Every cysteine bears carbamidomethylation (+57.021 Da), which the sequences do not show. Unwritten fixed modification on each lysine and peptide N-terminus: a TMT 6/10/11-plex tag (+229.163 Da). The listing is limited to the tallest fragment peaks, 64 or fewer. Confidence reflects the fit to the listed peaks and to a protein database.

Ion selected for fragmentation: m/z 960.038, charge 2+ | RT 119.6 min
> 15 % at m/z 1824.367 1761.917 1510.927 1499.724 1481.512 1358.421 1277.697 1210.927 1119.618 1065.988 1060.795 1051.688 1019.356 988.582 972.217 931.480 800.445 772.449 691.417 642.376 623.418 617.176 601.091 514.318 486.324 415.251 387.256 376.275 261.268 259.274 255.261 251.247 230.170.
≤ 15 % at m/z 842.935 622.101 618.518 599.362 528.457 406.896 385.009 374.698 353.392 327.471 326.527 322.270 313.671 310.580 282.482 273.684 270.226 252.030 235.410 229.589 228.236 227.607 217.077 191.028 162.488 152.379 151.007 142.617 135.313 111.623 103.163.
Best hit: GQVQGTMPTVSIDK [0.99]
Elemental formula: C77[13C]8H145N19[15N]2O26S
Intensity explained: 32%
Bond coverage: 7 of 13
Protein match: Adenylyl cyclase-associated protein (MGAL_10B040903, A0A8B6D2D4)
Protein's organism: Mytilus galloprovincialis
Order taken from the database: G1-Q2, G5-T6, P8-V10, S11-D13
Marked peaks: intact tag = 230.17; y1 = 376.28; a2 = 387.26; b2 = 415.25; a3 = 486.32; b3 = 514.32; b4 = 642.38; y4 = 691.42; a6 = 772.45; b6 = 800.45; b7 = 931.48; y7 = 988.58; y8 = 1119.62; y10 = 1277.70

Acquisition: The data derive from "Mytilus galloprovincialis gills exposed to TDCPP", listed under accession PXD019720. Organism(s): Mytilus galloprovincialis. Mediterranean mussels were exposed for 7 and 28 days to seawater (control), an acetone solvent control, or 10 µg/L of the flame retardant TDCPP, and their gill proteomes were compared. Gill protein pools from the six treatments were labelled with TMT 6-plex, with one pool per treatment in each of three multiplexed experiments. Each experiment was split into eight high-pH reversed-phase fractions. Sample details: run type: fraction series; material: gills; mixed conditions: control, solvent control (acetone) and TDCPP 10 µg/L at 7 and 28 days; extract: high pH reversed-phase peptide fraction; fraction: fraction 5. The proteins had been digested by trypsin. The spectra were recorded on LTQ Orbitrap Elite.